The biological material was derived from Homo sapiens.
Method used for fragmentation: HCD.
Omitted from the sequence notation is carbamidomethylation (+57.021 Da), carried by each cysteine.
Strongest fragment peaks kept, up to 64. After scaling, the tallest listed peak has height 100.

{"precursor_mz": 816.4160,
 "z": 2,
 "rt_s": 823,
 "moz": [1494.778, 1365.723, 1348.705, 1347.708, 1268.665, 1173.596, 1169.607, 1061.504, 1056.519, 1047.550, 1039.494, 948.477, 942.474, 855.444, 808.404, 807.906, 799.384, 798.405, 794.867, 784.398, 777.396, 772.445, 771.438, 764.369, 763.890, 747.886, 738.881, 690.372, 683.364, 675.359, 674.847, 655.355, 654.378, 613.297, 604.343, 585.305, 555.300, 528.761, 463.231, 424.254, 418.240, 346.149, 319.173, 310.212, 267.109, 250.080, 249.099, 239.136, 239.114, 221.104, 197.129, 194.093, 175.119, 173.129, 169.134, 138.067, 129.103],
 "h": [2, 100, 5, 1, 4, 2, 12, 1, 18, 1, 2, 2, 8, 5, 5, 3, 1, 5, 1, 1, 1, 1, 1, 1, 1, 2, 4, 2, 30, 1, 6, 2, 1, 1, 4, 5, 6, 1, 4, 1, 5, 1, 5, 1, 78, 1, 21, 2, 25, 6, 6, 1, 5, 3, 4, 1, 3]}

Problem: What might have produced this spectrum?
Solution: HEPVINSSNVHVGSR
Confidence in the match: almost certain, 99%

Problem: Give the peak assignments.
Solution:
175.119: y1
319.173: y3
418.240: y4
555.300: y5
855.444: y8
942.474: y9
1056.519: y10
528.761: y10²⁺
1169.607: y11
585.305: y11²⁺
1268.665: y12
1365.723: y13
683.364: y13²⁺
1494.778: y14
747.886: y14²⁺
267.109: b2
463.231: b4
777.396: b7
1039.494: y10-NH3
1347.708: y13-H2O
1348.705: y13-NH3
674.847: y13-NH3²⁺
738.881: y14-H2O²⁺
249.099: b2-H2O
346.149: b3-H2O
239.114: a2
807.906: parent-NH3²⁺
169.134: internal PV-CO
197.129: internal PV
310.212: internal PVI
424.254: internal PVIN
808.404: parent-NH3²⁺ M+1

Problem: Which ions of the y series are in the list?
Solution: y1, y3, y4, y5, y8, y9, y10, y11, y12, y13 and y14.